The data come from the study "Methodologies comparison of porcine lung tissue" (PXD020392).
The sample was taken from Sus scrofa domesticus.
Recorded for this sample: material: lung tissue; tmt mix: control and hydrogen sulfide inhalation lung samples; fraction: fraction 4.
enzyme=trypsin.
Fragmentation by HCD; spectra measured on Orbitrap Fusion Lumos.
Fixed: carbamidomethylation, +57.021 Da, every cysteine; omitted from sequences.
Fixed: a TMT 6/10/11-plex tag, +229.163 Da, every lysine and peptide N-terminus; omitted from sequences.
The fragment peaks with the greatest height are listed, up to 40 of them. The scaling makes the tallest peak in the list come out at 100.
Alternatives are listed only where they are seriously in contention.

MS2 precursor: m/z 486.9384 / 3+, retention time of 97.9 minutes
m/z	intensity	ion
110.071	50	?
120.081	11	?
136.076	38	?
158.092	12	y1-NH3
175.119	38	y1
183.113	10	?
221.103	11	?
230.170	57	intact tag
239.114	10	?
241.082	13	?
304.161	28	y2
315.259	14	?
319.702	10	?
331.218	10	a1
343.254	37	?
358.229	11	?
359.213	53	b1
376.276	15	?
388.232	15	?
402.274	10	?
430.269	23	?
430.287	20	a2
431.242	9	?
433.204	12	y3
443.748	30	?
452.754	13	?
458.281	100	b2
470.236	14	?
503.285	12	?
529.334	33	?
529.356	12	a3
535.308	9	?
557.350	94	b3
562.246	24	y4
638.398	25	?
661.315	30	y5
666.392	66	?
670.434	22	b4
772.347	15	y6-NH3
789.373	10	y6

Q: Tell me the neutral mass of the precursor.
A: Mass (neutral) 1457.793 Da, computed as (m/z − 1.00728) × 3.

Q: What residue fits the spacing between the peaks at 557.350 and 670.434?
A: Difference 113.084, in line with leucine or isoleucine (L/I) (residue mass 113.084).

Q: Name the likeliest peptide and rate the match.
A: EVVLQVEEER
Conf.: near certain